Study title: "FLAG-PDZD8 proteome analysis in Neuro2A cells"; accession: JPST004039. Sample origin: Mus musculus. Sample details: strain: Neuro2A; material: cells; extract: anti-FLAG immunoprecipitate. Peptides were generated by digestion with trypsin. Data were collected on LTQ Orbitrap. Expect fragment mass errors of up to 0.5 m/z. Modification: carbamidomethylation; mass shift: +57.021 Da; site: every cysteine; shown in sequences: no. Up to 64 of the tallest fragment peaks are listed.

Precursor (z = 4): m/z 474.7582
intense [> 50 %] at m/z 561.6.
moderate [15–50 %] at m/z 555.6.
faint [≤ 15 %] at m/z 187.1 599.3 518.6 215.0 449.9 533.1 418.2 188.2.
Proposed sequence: TLEANTHVKHFSLAATR (fairly high)
Mods: none | Theoretical neutral mass: 1895.0013 Da | Source protein: Tropomodulin-3 (Tmod3, Q9JHJ0) | Position in protein: 222-238 | Taxon: Mus musculus | Neutral mass: 1895.004 Da
Fragment ions: 561.6 y(15) 3+ | 555.6 y(15)-H2O 3+ or y(15)-NH3 3+ | 187.1 a(2) | 599.3 y(16) 3+ | 518.6 y(14) 3+ | 215.0 b(2)